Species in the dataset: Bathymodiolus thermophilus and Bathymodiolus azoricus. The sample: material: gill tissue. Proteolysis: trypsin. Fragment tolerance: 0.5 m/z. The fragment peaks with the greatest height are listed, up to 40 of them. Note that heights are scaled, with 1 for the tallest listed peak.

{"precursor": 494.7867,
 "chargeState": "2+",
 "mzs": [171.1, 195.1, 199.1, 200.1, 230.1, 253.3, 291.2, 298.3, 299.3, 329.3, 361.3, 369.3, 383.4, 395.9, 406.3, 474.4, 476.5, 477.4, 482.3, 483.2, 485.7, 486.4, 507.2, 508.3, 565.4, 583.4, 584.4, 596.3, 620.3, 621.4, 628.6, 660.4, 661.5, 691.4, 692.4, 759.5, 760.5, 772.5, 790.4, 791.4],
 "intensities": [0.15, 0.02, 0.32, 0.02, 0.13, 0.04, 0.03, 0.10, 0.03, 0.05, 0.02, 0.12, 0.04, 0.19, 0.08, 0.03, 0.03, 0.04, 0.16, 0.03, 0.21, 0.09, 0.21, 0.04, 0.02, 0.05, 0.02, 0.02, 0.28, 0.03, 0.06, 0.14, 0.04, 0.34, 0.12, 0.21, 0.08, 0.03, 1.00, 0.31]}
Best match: VVVALTDSGK [99%]
Calculated mass: 987.5601 Da
Precursor mass error: -1.2 ppm
Share of listed intensity explained: 78%
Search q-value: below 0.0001
Stretches of unproven order: S8-K10
Identified fragments: a2 = 171.1; b2 = 199.1; y3 = 291.2; b3 = 298.3; b4 = 369.3; y8(2+) = 395.9; y4 = 406.3; b5 = 482.3; b5 M+1 = 483.2; precursor-H2O(2+) = 485.7; y5 = 507.2; y5 M+1 = 508.3; b6-H2O = 565.4; b6 = 583.4; b6 M+1 = 584.4; y6 = 620.3; y6 M+1 = 621.4; y7 = 691.4; y7 M+1 = 692.4; y8-H2O = 772.5; y8 = 790.4; y8 M+1 = 791.4